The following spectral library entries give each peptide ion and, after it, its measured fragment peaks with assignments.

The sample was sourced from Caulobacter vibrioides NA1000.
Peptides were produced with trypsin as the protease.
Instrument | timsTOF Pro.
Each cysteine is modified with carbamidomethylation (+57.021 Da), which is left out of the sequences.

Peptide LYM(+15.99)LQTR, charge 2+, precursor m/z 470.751
213.089 [2]
214.154 [2]
230.079 [8]
241.126 [1]
247.136 [3]
249.159 [11] a2
253.115 [2]
261.159 [4]
272.185 [3]
276.163 [10] y2
277.155 [6] b2
277.171 [4]
292.655 [1]
293.094 [2]
297.153 [2]
300.676 [8] y5-CH4SO++
306.119 [3]
311.107 [3]
332.674 [2] y5++
342.203 [5]
352.144 [2]
352.156 [2]
353.140 [2]
363.141 [3]
370.191 [2]
381.151 [3]
383.219 [2]
387.200 [8] y3-NH3
404.224 [12] y3
406.190 [2]
407.183 [4]
414.208 [4] y6++
415.205 [4]
415.231 [2]
424.195 [8] b3
426.242 [2]
430.237 [4]
438.177 [3]
438.751 [8] precursor-CH4SO++
445.181 [2]
448.153 [2]
448.227 [1]
453.216 [2]
458.230 [4]
459.196 [2]
461.242 [3]
468.250 [2]
487.235 [2]
490.196 [2]
517.309 [70] y4
517.335 [2]
526.342 [2]
527.293 [8]
531.276 [4]
536.234 [2]
538.337 [2]
541.222 [2]
542.235 [2]
543.294 [1]
558.316 [2]
565.309 [2]
567.218 [3]
567.303 [2]
570.332 [1]
573.323 [14]
574.328 [14]
581.286 [2]
582.307 [2]
583.326 [4]
584.323 [5]
585.218 [1]
600.343 [97] y5-CH4SO
607.325 [2]
620.327 [2]
628.344 [6]
634.340 [2]
647.320 [2] b5-H2O
650.321 [2]
664.345 [100] y5
664.369 [2]
676.337 [1]
694.325 [2]
695.314 [2]
698.311 [2]
713.323 [15]
714.313 [11]
716.362 [2]
717.155 [2]
720.369 [4]
729.391 [2]
735.300 [2]
736.383 [2]
746.371 [2]
746.392 [3]
763.408 [40] y6-CH4SO
763.423 [8]
826.394 [2]
827.402 [38] y6
837.396 [2]
939.481 [14]
Chance of being right: 99%

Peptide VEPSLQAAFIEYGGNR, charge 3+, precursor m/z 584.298
201.123 [12] a2
215.140 [9]
273.077 [8]
275.101 [15]
287.136 [10]
289.104 [7]
310.116 [7]
314.134 [6] EPS internal
327.235 [6]
346.680 [9]
363.192 [8]
369.153 [7]
377.146 [9]
382.206 [11]
386.182 [8] y4-NH3
395.266 [7]
399.259 [10]
403.207 [38] y4
407.110 [8]
407.701 [8]
410.202 [7]
423.295 [8]
426.232 [21]
439.257 [6]
452.253 [8]
482.259 [6]
482.298 [9]
500.739 [10]
502.271 [6]
540.312 [9]
541.207 [12]
542.674 [12]
543.310 [10]
553.345 [13]
566.266 [54] y5
568.310 [29] PSLQAA internal
570.313 [9]
578.248 [9]
587.258 [8]
591.791 [9]
600.320 [7]
614.833 [10]
619.672 [13]
636.335 [8] b6-H2O
645.331 [9]
648.828 [7]
650.293 [11]
651.287 [6]
651.393 [13]
654.348 [13] b6
655.344 [13]
655.411 [10]
661.849 [7]
669.342 [6]
670.342 [6]
672.788 [12]
695.311 [68] y6
699.860 [6]
704.375 [9]
707.299 [7]
713.373 [10] y13++
715.355 [16]
716.332 [8]
720.409 [14]
723.794 [6]
725.389 [7] b7
727.445 [12]
737.316 [7]
742.299 [7]
761.890 [8] y14++
762.388 [12] y14++ isotope
768.416 [6]
773.460 [7]
786.347 [10]
797.511 [100]
799.437 [11]
805.342 [8]
808.398 [10] y7
809.382 [9]
810.329 [6]
811.425 [8]
851.907 [7]
868.557 [39]
875.352 [8]
920.313 [7]
926.477 [8] b9-NH3
927.446 [6]
939.377 [17]
940.494 [8]
943.478 [13] b9
943.512 [7]
955.471 [44] y8
958.460 [6]
965.444 [7]
983.925 [9]
999.587 [14]
1059.495 [7]
1098.524 [10]
1226.620 [6]
1241.579 [7]
Chance of being right: 99%

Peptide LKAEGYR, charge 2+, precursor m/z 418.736
258.112 [2]
276.134 [1]
287.133 [1]
291.135 [1]
321.144 [2]
321.155 [3] y2-NH3
338.183 [6] y2
350.595 [1]
353.679 [5] y6-NH3++
360.164 [2]
362.192 [1] y6++
362.685 [3]
378.175 [4] y3-NH3
380.617 [1]
393.175 [3]
395.206 [14] y3
395.726 [1]
403.224 [1]
506.229 [5] y4-H2O
507.220 [3] y4-NH3
524.248 [21] y4
553.256 [1]
560.247 [2]
577.279 [3] y5-H2O
578.257 [5] y5-NH3
579.322 [1]
595.282 [100] y5
606.275 [1]
637.338 [1]
706.355 [7] y6-NH3
707.348 [1]
723.378 [12] y6
836.466 [3] precursor
Chance of being right: 99%